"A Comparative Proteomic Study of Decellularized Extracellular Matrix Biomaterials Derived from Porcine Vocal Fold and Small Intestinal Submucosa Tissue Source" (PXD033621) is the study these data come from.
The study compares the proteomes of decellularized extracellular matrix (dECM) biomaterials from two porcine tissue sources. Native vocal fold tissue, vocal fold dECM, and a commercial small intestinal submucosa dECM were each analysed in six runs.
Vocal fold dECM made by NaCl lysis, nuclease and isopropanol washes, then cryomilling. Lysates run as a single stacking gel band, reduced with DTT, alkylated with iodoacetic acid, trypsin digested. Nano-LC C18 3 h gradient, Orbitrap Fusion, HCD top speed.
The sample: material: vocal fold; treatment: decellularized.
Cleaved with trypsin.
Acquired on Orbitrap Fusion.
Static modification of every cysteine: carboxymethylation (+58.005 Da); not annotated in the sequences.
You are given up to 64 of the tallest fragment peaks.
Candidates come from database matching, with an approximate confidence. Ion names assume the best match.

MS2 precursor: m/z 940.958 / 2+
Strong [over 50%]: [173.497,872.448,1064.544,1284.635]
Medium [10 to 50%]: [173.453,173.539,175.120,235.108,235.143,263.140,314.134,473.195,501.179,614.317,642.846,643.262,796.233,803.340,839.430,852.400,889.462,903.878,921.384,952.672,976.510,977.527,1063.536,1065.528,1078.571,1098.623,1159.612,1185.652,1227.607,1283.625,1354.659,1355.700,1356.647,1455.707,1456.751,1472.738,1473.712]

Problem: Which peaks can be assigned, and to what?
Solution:
| m/z | ion |
|---|---|
| 175.120 | y1 |
| 889.462 | y7 |
| 976.510 | y8 |
| 1063.536 | y9 |
| 1283.625 | y11 |
| 1354.659 | y12 |
| 1455.707 | y13 |
| 263.140 | b2 |
| 872.448 | y7-NH3 |
| 235.143 | a2 |

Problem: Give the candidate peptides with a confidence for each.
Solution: VYYTAGYSSPFELLDR (prob. 0.99)

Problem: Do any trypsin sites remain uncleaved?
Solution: No site was missed.

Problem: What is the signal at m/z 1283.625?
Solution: You are looking at y11 at m/z 1283.625, which corresponds to the last 11 residues (GYSSPFELLDR), charge 1+.

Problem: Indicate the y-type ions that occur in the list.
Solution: y1, y7, y8, y9, y11, y12 and y13.

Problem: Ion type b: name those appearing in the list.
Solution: b2.